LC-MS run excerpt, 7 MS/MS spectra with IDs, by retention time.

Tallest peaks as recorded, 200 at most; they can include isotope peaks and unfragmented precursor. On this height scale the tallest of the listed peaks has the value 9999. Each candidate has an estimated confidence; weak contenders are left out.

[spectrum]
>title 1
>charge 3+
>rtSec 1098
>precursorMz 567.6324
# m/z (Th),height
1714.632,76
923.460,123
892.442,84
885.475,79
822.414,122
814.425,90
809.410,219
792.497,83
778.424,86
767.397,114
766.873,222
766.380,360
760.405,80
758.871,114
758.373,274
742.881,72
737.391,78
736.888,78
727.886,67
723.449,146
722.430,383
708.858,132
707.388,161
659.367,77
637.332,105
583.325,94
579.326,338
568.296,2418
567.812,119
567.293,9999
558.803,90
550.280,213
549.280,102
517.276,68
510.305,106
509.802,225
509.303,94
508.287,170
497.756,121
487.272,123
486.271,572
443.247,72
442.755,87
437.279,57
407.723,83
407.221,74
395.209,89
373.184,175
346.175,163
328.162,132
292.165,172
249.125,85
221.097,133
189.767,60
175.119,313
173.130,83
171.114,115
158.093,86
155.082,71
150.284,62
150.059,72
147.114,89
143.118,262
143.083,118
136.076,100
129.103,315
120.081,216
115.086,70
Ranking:
1. RTDLPPENAQAIYGR (0.99)
Chemical formula: C73H117N23O24 | Calculated mass: 1699.8642 Da | Measured neutral mass: 1699.875 Da | Residues the ladder does not order: R1-D3, P6-E7, Y13-G14
Explained peaks: y1 +R 175.119, y3 +YG 395.209, y4 +I 508.287, y5 +A 579.326, y6 +Q 707.388, y7 +A 778.424, b3 +RTD 373.184, b4 +L 486.271, b5 +P 583.325, b5 2+ 292.165, b7 +PE 809.410, b8 +N 923.460, b9 2+ +A 497.756, y1-NH3 158.093, imm Y 136.076, b4 isotope 487.272

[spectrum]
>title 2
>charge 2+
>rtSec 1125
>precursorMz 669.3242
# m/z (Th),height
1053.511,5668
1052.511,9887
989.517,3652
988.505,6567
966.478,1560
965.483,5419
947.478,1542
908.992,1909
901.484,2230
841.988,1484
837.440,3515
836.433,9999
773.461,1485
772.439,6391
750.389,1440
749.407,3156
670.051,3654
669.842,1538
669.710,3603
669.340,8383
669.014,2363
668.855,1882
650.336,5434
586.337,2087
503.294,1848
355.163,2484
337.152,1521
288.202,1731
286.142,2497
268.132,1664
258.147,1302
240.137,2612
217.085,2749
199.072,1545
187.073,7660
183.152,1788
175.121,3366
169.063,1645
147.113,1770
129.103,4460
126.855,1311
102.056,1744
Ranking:
1. EGVSESVM[+15.9949]NTLR (0.99)
Chemical formula: C53H92N16O22S | Calculated mass: 1336.6293 Da | Measured neutral mass: 1336.634 Da | Residues the ladder does not order: E1-G2, N9-T10
Explained peaks: y1 +R 175.121, y2 +L 288.202, y4 +NT 503.294, y5 +M[+15.9949] 650.336, y6 +V 749.407, y7 +S 836.433, y8 +E 965.483, y9 +S 1052.511, b2 +EG 187.073, b3 +V 286.142, y5-CH4SO 586.337, y7-CH4SO 772.439, y8-CH4SO 901.484, y8-H2O 947.478, b2-H2O 169.063, b3-H2O 268.132, b4-H2O 355.163, a1 102.056, a3 258.147, int SE-H2O 199.072, int SE 217.085, y7 isotope 837.440, y8 isotope 966.478, y9 isotope 1053.511

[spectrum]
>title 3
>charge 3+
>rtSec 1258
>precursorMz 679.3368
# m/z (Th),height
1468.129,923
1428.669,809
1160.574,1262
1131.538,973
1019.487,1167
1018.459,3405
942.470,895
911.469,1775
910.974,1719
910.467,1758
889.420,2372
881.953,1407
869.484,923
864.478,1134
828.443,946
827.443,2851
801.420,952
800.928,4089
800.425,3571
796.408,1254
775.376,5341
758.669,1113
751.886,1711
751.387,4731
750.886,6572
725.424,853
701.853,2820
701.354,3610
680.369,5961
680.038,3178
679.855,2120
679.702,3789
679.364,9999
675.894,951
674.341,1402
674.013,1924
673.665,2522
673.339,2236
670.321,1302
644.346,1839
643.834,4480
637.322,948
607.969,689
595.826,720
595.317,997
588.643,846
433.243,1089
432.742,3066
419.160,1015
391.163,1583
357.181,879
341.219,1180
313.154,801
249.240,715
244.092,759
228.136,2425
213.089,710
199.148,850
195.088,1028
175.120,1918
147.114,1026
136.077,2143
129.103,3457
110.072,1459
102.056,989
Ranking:
1. ESGYVVDHVADGREALYR (0.90)
Chemical formula: C88H134N26O30 | Calculated mass: 2034.9759 Da | Measured neutral mass: 2034.989 Da | Residues the ladder does not order: E1-S2, H8-D11, G12-Y17
Explained peaks: y1 +R 175.120, y7 864.478, y7 2+ 432.742, y11 2+ 643.834, y12 2+ +D 701.354, y13 2+ +V 750.886, y14 2+ +V 800.425, y15 2+ +Y 881.953, y16 2+ +G 910.467, b4-H2O 419.160, a1 102.056, p-H2O 3+ 673.339, p-NH3 3+ 673.665, int VV 199.148, imm H 110.072, imm Y 136.077, y7 2+ isotope 433.243, y12 2+ isotope 701.853, y13 2+ isotope 751.387, y13 2+ 2nd isotope 751.886, y14 2+ isotope 800.928, y16 2+ isotope 910.974, y16 2+ 2nd isotope 911.469

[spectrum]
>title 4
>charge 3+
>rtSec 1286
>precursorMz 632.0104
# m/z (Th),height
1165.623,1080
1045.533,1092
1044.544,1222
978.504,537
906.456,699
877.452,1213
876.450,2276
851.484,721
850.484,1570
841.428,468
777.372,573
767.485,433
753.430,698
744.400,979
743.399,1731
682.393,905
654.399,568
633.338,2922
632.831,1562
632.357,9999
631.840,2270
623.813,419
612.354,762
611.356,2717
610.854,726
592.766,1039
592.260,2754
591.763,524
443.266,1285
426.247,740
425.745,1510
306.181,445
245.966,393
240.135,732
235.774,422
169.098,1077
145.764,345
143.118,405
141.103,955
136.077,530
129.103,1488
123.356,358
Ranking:
1. KGVTFEDVPAPAAPAPGAAK (0.90)
Chemical formula: C86H136N22O26 | Calculated mass: 1892.9996 Da | Measured neutral mass: 1893.009 Da | Residues the ladder does not order: K1-V8, P9-A10, P14-A15, P16-K20
Explained peaks: y5 443.266, y7 +PA 611.356, y7 2+ 306.181, y8 +A 682.393, y9 +A 753.430, y10 +P 850.484, y10 2+ 425.745, b8 876.450, b10 +PA 1044.544, y1-H2O 129.103, b2-NH3 169.098, int APA 240.135, y10 2+ isotope 426.247, y7 isotope 612.354, y10 isotope 851.484, b8 isotope 877.452

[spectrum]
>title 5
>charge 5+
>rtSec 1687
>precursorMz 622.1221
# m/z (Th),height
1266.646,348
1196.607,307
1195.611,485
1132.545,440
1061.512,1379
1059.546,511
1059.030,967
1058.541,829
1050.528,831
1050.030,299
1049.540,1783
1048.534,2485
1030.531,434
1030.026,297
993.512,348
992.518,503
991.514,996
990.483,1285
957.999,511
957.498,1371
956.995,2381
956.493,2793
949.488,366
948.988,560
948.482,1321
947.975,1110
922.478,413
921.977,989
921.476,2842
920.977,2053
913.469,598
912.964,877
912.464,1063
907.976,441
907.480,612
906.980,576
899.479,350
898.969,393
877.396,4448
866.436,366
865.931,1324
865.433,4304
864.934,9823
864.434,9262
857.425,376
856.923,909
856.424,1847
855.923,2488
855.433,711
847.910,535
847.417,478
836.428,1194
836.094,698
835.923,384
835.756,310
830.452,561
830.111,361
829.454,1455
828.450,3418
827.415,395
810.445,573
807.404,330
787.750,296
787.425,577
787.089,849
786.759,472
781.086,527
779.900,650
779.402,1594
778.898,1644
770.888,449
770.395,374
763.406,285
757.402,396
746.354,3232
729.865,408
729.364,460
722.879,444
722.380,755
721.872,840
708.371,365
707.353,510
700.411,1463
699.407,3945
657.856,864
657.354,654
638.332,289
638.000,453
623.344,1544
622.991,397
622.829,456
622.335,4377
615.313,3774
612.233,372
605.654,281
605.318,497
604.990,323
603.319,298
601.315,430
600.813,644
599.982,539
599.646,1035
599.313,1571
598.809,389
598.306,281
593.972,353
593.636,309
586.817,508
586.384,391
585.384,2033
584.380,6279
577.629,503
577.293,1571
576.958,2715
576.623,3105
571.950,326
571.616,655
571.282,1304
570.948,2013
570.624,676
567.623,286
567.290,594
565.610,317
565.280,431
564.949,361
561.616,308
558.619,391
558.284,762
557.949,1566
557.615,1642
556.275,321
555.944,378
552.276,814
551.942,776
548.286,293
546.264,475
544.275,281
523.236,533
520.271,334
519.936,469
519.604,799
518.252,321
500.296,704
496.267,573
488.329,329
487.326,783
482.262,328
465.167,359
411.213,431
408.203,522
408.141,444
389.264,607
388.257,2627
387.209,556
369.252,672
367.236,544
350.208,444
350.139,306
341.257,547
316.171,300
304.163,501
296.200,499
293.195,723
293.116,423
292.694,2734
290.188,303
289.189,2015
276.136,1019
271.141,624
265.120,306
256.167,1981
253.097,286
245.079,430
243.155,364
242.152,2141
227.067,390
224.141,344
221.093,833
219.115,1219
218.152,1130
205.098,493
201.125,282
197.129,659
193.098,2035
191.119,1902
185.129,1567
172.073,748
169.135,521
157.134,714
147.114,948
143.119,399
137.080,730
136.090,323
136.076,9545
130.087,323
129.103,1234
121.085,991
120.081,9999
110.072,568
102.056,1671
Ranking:
1. NGVHDALKDHLIENNGIAFGYEDPVVAAK (0.99)
Chemical formula: C138H212N38O44 | Calculated mass: 3105.5520 Da | Measured neutral mass: 3105.574 Da | Residues the ladder does not order: A6-L7, K8-H10
Explained peaks: y1 +K 147.114, y2 +A 218.152, y3 +A 289.189, y4 +V 388.257, y5 +V 487.326, y6 +P 584.380, y6 2+ 292.694, y7 +D 699.407, y7 2+ 350.208, y8 +E 828.450, y9 +Y 991.514, y9 2+ 496.267, y10 +G 1048.534, y11 +F 1195.611, y11 2+ 598.306, y12 +A 1266.646, y28 5+ 599.313, b2 +NG 172.073, b3 +V 271.141, b4 +H 408.203, b5 +D 523.236, b7 +AL 707.353, b10 2+ +KDH 544.275, b11 2+ +L 600.813, b12 2+ +I 657.354, b13 2+ +E 721.872, b14 2+ +N 778.898, b14 3+ 519.604, b15 2+ +N 835.923, b15 3+ 557.615, b16 2+ +G 864.434, b16 3+ 576.623, b17 2+ +I 920.977, b18 2+ +A 956.493, b18 3+ 638.000, b19 2+ +F 1030.026, b20 2+ +G 1058.541, y1-H2O 129.103, y1-NH3 130.087, y2-NH3 201.125, y8-H2O 810.445, y10-H2O 1030.531, b14-NH3 2+ 770.395, b15-NH3 2+ 827.415, b16-H2O 2+ 855.433, b16-NH3 2+ 855.923, b17-NH3 2+ 912.464, b18-NH3 2+ 947.975, int AL-CO 157.134, int PV-CO 169.135, int AL 185.129, int AF-CO 191.119, int GY-CO 193.098, int PV 197.129, int FG 205.098, int AF 219.115, int GY 221.093, int ED-H2O 227.067, int GIA 242.152, int ED 245.079, int YE-CO 265.120, int AFG 276.136, int YE 293.116, int PVV 296.200, int GYE 350.139, int PVVA 367.236, int YED 408.141, int GYED 465.167, imm E 102.056, imm H 110.072, imm F 120.081, imm Y 136.076, imm F isotope 121.085, imm Y isotope 137.080, int GIA isotope 243.155, y6 2+ isotope 293.195, y4 isotope 389.264, y5 isotope 488.329, b14 3+ isotope 519.936, b14 3+ 2nd isotope 520.271, b15 3+ isotope 557.949, b15 3+ 2nd isotope 558.284, b15 3+ 3rd isotope 558.619, b16 3+ isotope 576.958, b16 3+ 2nd isotope 577.293, b16 3+ 3rd isotope 577.629, y6 isotope 585.384, y6 2nd isotope 586.384, y11 2+ isotope 598.809, b11 2+ isotope 601.315, b18 3+ isotope 638.332, b12 2+ isotope 657.856, y7 isotope 700.411, b13 2+ isotope 722.380, b13 2+ 2nd isotope 722.879, b14 2+ isotope 779.402, b14 2+ 2nd isotope 779.900, y8 isotope 829.454, y8 2nd isotope 830.452, b16-NH3 2+ isotope 856.424, b16-NH3 2+ 2nd isotope 856.923, b16-NH3 2+ 3rd isotope 857.425, b16 2+ isotope 864.934, b16 2+ 2nd isotope 865.433, b16 2+ 3rd isotope 865.931, b17-NH3 2+ isotope 912.964, b17-NH3 2+ 2nd isotope 913.469, b17 2+ isotope 921.476, b17 2+ 2nd isotope 921.977, b17 2+ 3rd isotope 922.478, b18-NH3 2+ isotope 948.482, b18-NH3 2+ 2nd isotope 948.988, b18-NH3 2+ 3rd isotope 949.488, b18 2+ isotope 956.995, b18 2+ 2nd isotope 957.498, b18 2+ 3rd isotope 957.999, y9 isotope 992.518, y10 isotope 1049.540, y11 isotope 1196.607

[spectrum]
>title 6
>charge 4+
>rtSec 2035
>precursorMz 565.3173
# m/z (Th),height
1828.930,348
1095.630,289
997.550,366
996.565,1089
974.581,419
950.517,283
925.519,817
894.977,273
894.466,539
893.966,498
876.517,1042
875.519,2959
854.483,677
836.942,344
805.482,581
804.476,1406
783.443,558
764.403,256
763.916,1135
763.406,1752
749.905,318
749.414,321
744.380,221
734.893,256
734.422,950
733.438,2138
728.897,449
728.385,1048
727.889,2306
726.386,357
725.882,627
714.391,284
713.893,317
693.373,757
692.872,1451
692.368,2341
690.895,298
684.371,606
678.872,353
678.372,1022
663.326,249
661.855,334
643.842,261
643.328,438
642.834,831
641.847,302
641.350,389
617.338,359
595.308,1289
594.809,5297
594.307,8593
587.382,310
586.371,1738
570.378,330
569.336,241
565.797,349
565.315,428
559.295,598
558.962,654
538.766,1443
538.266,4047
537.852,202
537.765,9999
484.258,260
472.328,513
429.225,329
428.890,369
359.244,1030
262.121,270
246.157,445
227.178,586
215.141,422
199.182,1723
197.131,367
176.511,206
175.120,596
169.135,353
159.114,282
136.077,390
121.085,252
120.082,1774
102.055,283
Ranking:
1. RRVSETETDLPVAAFNLLAR (0.99)
Chemical formula: C98H164N30O31 | Calculated mass: 2257.2179 Da | Measured neutral mass: 2257.240 Da | Residues the ladder does not order: R1-D9
Explained peaks: y1 +R 175.120, y2 +A 246.157, y3 +L 359.244, y4 +L 472.328, y5 +N 586.371, y6 +F 733.438, y7 +A 804.476, y8 +A 875.519, y9 +V 974.581, b9 2+ 537.765, b10 2+ +L 594.307, b11 2+ +P 642.834, b11 3+ 428.890, b12 2+ +V 692.368, b13 2+ +A 727.889, b14 2+ +A 763.406, b15 2+ +F 836.942, b16 2+ +N 893.966, p 4+ 565.315, int PV-CO 169.135, int PV 197.131, int FN 262.121, imm E 102.055, imm F 120.082, imm F isotope 121.085, b11 3+ isotope 429.225, b9 2+ isotope 538.266, b9 2+ 2nd isotope 538.766, b10 2+ isotope 594.809, b10 2+ 2nd isotope 595.308, b12 2+ isotope 692.872, b12 2+ 2nd isotope 693.373, b13 2+ isotope 728.385, y7 isotope 805.482, y8 isotope 876.517, b16 2+ isotope 894.466
Likely co-fragmented peptide: ILSVGEVAAAVTVEAHK/3 at m/z 565.32, with b2 227.178, y4 484.258, y6 684.371, y7 783.443, y8 854.483, y9 925.519

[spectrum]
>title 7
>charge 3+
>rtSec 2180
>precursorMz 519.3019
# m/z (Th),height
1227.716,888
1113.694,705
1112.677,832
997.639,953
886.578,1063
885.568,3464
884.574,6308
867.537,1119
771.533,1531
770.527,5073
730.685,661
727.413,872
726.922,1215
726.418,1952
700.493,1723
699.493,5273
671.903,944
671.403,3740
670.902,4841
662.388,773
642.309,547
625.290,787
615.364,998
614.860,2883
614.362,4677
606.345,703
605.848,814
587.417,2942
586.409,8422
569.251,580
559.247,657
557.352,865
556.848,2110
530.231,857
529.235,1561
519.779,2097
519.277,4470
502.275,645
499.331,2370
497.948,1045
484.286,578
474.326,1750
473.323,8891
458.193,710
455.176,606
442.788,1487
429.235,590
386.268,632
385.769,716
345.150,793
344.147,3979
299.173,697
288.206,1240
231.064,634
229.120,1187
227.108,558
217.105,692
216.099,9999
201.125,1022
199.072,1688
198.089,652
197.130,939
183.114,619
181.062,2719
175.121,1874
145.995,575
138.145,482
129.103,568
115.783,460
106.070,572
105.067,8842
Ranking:
1. SQIDDLNALLGKIR (0.99)
Chemical formula: C67H118N20O22 | Calculated mass: 1554.8730 Da | Measured neutral mass: 1554.884 Da | Residues the ladder does not order: S1-Q2, G11-K12
Explained peaks: y1 +R 175.121, y2 +I 288.206, y4 +GK 473.323, y5 +L 586.409, y6 +L 699.493, y7 +A 770.527, y7 2+ 385.769, y8 +N 884.574, y8 2+ 442.788, y9 2+ +L 499.331, y10 +D 1112.677, y10 2+ 556.848, y11 +D 1227.716, y11 2+ 614.362, y12 2+ +I 670.902, b2 +SQ 216.099, b5 +IDD 559.247, y11-NH3 2+ 605.848, y12-NH3 2+ 662.388, y13-NH3 2+ 726.418, b2-H2O 198.089, b2-NH3 199.072, int ID-CO 201.125, int ID 229.120, int DD 231.064, int LNA 299.173, int IDD 344.147, int DDLN 458.193, b2 isotope 217.105, int IDD isotope 345.150, y7 2+ isotope 386.268, y4 isotope 474.326, y10 2+ isotope 557.352, y5 isotope 587.417, y11-NH3 2+ isotope 606.345, y11 2+ isotope 614.860, y11 2+ 2nd isotope 615.364, y12 2+ isotope 671.403, y12 2+ 2nd isotope 671.903, y6 isotope 700.493, y13-NH3 2+ isotope 726.922, y7 isotope 771.533

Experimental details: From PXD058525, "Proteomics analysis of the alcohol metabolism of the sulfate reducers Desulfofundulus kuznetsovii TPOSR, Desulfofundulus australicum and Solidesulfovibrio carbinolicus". The sample: material: cells; genotype: wild type; treatment: electron donor: ethanol; dose: 20 mM; medium: sulfate basal medium with cobalt and vitamin B12; time: mid-exponential phase. Digest: trypsin. The spectra come from Orbitrap Exploris 480, and fragmentation was by HCD.